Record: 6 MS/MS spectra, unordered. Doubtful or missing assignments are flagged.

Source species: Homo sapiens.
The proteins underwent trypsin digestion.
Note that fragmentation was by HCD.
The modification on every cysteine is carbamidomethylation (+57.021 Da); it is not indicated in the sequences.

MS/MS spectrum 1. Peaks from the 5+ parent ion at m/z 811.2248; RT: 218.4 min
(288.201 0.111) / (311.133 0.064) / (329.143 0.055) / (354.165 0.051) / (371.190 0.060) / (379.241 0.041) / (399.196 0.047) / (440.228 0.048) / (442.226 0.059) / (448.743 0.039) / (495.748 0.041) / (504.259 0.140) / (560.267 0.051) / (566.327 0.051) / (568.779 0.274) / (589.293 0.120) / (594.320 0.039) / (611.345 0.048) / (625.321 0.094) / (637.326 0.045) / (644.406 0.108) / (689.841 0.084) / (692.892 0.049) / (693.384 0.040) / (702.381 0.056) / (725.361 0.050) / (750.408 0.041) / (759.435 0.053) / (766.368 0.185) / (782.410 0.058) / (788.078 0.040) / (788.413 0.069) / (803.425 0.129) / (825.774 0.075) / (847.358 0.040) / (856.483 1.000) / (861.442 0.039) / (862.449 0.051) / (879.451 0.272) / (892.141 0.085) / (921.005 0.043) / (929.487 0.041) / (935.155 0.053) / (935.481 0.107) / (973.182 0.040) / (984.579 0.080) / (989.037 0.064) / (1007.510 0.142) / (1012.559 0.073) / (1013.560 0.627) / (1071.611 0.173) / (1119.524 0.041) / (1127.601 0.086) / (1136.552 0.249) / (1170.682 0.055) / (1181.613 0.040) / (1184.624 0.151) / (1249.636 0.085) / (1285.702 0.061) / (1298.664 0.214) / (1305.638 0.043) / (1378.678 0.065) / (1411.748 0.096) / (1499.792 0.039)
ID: KLHEEEIQELQ[+0.9840]AQIQEQHVQIDVDVSKPDLTAALR (98%)
Share of listed intensity explained: 66%
Measured neutral mass: 4051.088 Da
Identified fragments: 856.483 (y8), 568.779 (b9^2), 879.451 (b7), 1136.552 (b9), 766.368 (b6), 1071.611 (y10), 1007.510 (b8), 504.259 (b8^2), 288.201 (y2), 644.406 (y6), 625.321 (b10^2), 892.141 (y24^3), 1249.636 (b10), 689.841 (b11^2), 984.579 (y9), 825.774 (y22^3), 788.413 (y21^3 M+1), 1378.678 (b11), 989.037 (y18^2), 1285.702 (y12), 371.190 (EIQ internal), 442.226 (LQ[+0.9840]AQ internal), 702.381 (y19^3), 1170.682 (y11), 329.143 (Q[+0.9840]AQ internal), 935.155 (y25^3), 759.435 (y7), 560.267 (b9-17^2), 725.361 (b12^2), 692.892 (y13^2), 440.228 (b7^2), 637.326 (b5), 379.241 (b3), 495.748 (b8-17^2), 1119.524 (b9-17), 750.408 (y14^2), 1181.613 (y21^2), 788.078 (y21^3), 1499.792 (y14), 861.442 (b7-18)

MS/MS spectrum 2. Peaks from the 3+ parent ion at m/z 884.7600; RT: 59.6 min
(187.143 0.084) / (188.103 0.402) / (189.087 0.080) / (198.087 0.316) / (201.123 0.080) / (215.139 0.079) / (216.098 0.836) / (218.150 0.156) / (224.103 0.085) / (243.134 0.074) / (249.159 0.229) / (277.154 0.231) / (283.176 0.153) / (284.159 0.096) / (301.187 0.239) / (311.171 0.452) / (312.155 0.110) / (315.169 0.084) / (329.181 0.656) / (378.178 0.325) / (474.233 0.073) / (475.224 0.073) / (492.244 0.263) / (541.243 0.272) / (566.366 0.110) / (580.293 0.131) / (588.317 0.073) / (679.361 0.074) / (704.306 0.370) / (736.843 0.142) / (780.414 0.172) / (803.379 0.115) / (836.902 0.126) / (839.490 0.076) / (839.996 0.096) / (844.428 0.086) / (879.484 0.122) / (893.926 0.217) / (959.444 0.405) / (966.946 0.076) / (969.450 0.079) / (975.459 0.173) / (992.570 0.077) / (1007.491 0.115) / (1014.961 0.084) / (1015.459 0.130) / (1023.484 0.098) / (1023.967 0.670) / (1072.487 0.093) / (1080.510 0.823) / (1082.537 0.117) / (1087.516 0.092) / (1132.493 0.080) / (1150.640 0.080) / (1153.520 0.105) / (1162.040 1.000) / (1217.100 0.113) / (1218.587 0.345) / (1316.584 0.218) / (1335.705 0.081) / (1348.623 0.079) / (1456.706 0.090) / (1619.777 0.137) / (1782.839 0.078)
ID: NTLYLQMNSLRAEDTAVYYCAR (60%) / none of these (40%)
Measured neutral mass: 2651.258 Da
Identified fragments: 216.098 (b2), 329.181 (b3), 311.171 (b3-18), 188.103 (a2), 198.087 (b2-18), 492.244 (b4), 301.187 (a3), 1015.459 (y17-18^2), 312.155 (b3-17), 1153.520 (y19-18^2), 1072.487 (y18-17^2), 315.169 (NSL internal), 475.224 (b4-17), 474.233 (b4-18)

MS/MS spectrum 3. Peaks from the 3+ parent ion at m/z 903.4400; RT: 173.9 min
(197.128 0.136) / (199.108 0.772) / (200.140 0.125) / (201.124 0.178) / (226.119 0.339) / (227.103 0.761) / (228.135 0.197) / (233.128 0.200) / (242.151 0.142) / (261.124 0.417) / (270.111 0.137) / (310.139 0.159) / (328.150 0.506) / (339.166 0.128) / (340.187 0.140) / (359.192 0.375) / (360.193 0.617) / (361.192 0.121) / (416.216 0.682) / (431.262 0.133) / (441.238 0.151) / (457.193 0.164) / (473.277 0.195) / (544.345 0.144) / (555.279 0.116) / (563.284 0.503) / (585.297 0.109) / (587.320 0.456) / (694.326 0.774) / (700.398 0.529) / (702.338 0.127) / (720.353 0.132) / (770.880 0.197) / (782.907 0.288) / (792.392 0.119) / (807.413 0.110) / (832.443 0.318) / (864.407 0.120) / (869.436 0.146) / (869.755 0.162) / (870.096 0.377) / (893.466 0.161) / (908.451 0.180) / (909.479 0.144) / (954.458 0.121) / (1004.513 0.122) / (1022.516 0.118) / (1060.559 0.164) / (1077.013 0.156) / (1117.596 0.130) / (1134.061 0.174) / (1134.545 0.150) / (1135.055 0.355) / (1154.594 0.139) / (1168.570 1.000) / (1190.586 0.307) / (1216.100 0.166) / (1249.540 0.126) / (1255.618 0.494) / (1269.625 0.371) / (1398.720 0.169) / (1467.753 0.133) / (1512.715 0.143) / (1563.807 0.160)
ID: TPELNLDQ[+0.9840]FHDKTPYTIMFGPDK (70%) / TPELN[+0.9840]LDQFHDKTPYTIMFGPDK (20%) / TPELNLDQFHDKTPYTIMFGPDK via the M+1 peak (5%)
Measured neutral mass: 2707.298 Da
Identified fragments (best match): 1168.570 (y10), 694.326 (y6), 199.108 (b2), 227.103 (PE internal), 416.216 (y4), 328.150 (b3), 563.284 (y5), 1255.618 (y21^2), 261.124 (PY internal), 870.096 (y22^3 M+1), 359.192 (y3), 1269.625 (y11), 1135.055 (y19^2 M+1), 233.128 (PY-28 internal), 228.135 (LN internal), 770.880 (b13^2), 908.451 (y8), 869.755 (y22^3), 310.139 (b3-18), 441.238 (b4), 1134.545 (y19^2), 1512.715 (y13), 340.187 (PEL internal), 270.111 (GPD internal), 720.353 (b12^2), 200.140 (LN-28 internal), 954.458 (y16-18^2), 555.279 (b5), 807.413 (y7)

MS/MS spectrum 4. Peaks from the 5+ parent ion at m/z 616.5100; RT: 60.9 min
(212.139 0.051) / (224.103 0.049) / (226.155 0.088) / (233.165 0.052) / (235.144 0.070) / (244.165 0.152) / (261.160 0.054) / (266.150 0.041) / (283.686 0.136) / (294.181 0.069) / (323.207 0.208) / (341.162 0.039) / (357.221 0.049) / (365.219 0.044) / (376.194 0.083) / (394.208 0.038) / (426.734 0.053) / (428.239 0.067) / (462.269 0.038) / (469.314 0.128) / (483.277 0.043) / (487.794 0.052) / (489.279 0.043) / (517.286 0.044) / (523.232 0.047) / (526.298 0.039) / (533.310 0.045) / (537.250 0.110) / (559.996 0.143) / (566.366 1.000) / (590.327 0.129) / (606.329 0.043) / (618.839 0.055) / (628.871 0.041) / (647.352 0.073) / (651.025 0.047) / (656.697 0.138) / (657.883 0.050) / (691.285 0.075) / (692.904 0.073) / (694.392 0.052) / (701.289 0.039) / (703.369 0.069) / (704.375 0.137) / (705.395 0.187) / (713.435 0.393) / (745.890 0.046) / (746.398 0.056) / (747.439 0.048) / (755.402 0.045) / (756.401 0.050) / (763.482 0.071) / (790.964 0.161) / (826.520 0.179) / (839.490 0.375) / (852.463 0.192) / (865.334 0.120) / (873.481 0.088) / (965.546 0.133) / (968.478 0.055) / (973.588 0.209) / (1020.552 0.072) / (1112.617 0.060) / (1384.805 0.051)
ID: [+42.0106]-KCCVECPPCPAPPVAGPSVFLFPPKPK (90%)
Share of listed intensity explained: 56%
Measured neutral mass: 3077.514 Da
Identified fragments: 566.366 (y5), 713.435 (y6), 839.490 (y16^2), 973.588 (y8), 323.207 (PPK internal), 826.520 (y7), 790.964 (y15^2), 244.165 (y2), 559.996 (y16^3), 283.686 (y5^2), 469.314 (y4), 226.155 (y2-18), 692.904 (y13^2), 294.181 (PPV internal), 261.160 (FL internal), 233.165 (FL-28 internal), 1384.805 (y13), 357.221 (y6^2), 523.232 (PPCPA internal), 533.310 (PAPPVA internal), 365.219 (APPV internal), 266.150 (PAP internal), 628.871 (y11^2), 462.269 (y13^3)

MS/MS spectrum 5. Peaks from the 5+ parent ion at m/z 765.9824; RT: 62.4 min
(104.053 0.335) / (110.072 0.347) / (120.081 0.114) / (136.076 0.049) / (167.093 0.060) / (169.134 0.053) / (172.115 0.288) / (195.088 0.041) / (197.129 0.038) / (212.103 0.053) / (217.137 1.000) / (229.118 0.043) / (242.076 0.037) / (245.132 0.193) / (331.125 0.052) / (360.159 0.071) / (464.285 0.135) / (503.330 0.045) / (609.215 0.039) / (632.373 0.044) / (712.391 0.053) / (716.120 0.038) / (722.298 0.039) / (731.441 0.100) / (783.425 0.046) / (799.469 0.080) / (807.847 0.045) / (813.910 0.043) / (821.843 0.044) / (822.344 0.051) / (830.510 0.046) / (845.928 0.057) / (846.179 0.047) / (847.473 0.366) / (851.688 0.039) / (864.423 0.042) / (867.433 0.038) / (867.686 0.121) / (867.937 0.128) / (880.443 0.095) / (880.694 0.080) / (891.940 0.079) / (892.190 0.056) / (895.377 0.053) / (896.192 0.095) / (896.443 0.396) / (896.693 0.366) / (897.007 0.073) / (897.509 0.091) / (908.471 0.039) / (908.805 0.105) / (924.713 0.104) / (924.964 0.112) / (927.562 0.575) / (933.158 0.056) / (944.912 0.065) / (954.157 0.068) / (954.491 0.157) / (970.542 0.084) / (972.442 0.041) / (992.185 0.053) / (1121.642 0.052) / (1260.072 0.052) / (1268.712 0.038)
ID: MLDSGADYLHLDVM[+15.9949]DGHFVPNITFGHPVVESLRK (90%)
Share of listed intensity explained: 60%
Measured neutral mass: 3824.876 Da
Identified fragments: 217.137 (a2), 927.562 (y8), 847.473 (y15^2), 110.072 (immonium H), 104.053 (immonium M), 245.132 (b2), 954.491 (y25^3 M+1), 464.285 (y8^2), 120.081 (immonium F), 908.805 (y24^3 M+1), 731.441 (y6), 897.509 (y16^2 M+1), 970.542 (y17^2), 897.007 (y16^2), 360.159 (b3), 954.157 (y25^3), 167.093 (GH-28 internal), 169.134 (VP-28 internal), 212.103 (PN internal), 1121.642 (y10), 331.125 (DSGA internal), 136.076 (immonium Y), 830.510 (y7), 503.330 (y4), 632.373 (y5), 229.118 (LD internal), 195.088 (GH internal), 908.471 (y24^3), 197.129 (VP internal), 1268.712 (y11)

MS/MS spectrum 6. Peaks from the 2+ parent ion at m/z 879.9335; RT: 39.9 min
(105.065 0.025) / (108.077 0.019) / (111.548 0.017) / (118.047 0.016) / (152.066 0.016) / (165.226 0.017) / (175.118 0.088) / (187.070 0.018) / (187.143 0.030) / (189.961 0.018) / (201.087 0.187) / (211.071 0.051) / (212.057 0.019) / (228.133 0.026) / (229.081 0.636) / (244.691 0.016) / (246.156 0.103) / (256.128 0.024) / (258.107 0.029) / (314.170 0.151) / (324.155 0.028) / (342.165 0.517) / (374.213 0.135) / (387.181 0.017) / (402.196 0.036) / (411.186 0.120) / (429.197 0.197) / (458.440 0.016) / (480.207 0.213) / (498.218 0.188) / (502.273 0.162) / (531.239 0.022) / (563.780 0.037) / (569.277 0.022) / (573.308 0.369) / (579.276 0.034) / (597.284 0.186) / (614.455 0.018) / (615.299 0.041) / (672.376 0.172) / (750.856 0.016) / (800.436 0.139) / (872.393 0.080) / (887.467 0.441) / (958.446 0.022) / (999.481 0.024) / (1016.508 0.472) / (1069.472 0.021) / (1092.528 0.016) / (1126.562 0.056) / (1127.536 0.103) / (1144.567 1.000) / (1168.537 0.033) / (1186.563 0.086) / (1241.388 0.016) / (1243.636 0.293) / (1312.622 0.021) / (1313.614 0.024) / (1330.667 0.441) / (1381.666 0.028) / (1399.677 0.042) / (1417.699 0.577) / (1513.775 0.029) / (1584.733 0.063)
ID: [+42.0106]-DALSSVQESQVAQQAR (99%)
Share of listed intensity explained: 91%
Measured neutral mass: 1757.852 Da
Identified fragments: 1144.567 (y10), 229.081 (b2), 1417.699 (y13), 342.165 (b3), 1016.508 (y9), 887.467 (y8), 1330.667 (y12), 573.308 (y5), 1243.636 (y11), 429.197 (b4), 498.218 (b5-18), 201.087 (a2), 597.284 (b6-18), 672.376 (y6), 502.273 (y4), 314.170 (a3), 800.436 (y7), 374.213 (y3), 411.186 (b4-18), 1127.536 (y10-17), 246.156 (y2), 175.118 (y1), 1186.563 (b11), 872.393 (b8), 1584.733 (b15), 1126.562 (y10-18), 211.071 (b2-18), 1399.677 (y13-18), 615.299 (b6), 563.780 (y10-18^2), 402.196 (SSVQ internal), 1168.537 (b11-18), 258.107 (QE internal), 324.155 (b3-18), 228.133 (VQ internal), 999.481 (y9-17), 1069.472 (b10-18)